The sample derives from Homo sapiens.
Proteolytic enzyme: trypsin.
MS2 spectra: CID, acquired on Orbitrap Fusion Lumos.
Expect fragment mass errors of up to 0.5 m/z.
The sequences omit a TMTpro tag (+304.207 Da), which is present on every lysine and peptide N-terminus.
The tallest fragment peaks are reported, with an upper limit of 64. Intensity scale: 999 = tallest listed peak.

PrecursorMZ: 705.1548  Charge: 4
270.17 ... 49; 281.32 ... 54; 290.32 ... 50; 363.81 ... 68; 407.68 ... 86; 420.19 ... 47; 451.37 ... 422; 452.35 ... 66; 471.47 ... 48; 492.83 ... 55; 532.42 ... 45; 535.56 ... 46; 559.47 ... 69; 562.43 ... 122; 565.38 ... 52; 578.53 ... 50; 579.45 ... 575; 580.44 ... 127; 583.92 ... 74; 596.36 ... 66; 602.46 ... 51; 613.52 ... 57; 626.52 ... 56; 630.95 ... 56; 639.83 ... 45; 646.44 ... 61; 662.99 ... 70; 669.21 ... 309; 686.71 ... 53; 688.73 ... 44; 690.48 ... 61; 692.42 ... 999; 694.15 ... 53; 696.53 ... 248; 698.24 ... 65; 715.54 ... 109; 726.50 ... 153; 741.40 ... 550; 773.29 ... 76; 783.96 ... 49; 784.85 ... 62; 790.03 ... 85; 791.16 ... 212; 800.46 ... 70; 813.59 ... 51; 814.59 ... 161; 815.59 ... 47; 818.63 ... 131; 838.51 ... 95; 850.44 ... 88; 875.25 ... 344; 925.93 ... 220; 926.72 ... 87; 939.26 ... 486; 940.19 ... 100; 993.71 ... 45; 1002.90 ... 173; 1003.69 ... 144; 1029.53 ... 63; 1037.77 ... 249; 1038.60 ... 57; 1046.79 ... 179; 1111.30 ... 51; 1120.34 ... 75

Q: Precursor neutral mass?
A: 2816.590 Da, which is the difference m/z − 1.00728 multiplied by 4.

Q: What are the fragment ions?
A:
- y1 +K, 451.37
- y2 +Q, 579.45
- y2++, 290.32
- y3 +F, 726.50
- y3++, 363.81
- y4 +S, 813.59
- b3 +ILA, 602.46
- b4 +L, 715.54
- b5 +V, 814.59
- b10++, 696.53
- b12++ +DE, 818.63
- b13++ +L, 875.25
- b14++ +Q, 939.26
- b16++ +QS, 1046.79
- b17++ +F, 1120.34
- y2-NH3, 562.43
- b16-H2O++, 1037.77
- y14++ or b15++, 1002.90
- y1 13C, 452.35
- y2 13C, 580.44
- b5 13C, 815.59

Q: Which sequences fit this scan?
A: ILALVPETIHDELQQSFQK, firm, 99%

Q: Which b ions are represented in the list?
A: b3, b4, b5, b10, b12, b13, b14, b16 and b17.